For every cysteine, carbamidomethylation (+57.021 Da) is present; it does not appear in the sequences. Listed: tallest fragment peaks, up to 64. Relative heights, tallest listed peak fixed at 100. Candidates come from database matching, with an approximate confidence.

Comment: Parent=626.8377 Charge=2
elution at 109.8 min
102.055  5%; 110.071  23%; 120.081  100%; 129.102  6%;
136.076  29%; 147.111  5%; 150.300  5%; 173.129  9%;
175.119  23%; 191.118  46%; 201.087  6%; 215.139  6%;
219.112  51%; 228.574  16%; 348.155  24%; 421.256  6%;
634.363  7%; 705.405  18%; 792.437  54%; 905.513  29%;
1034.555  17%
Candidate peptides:
1. FAELSANVFVR (confidence 0.99)
Chemical formula: C58H89N15O16 | Precursor error: -0.3 ppm | Backbone bonds with an ion: 7 of 10 | Organism: Caenorhabditis elegans | Observed mass: 1251.661 Da | Order not fixed by the main ion series: F1-A2, N7-V8, F9-V10
Peaks accounted for:
102.055  Imm-E
120.081  Imm-F
175.119  y1
191.118  a2
201.087  internal-AE
219.112  b2
348.155  b3
421.256  y3
634.363  y5
705.405  y6
792.437  y7
905.513  y8
1034.555  y9

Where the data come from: Origin (species): Caenorhabditis elegans. The sample: material: whole animals, neuronal proteins labelled by TurboID; genotype: pkc-1(nj3) loss of function; pan-neuronal TurboID; time: young adult; extract: streptavidin-enriched proteins, total peptides. enzyme=trypsin. How were the spectra acquired? On Q Exactive HF, using HCD.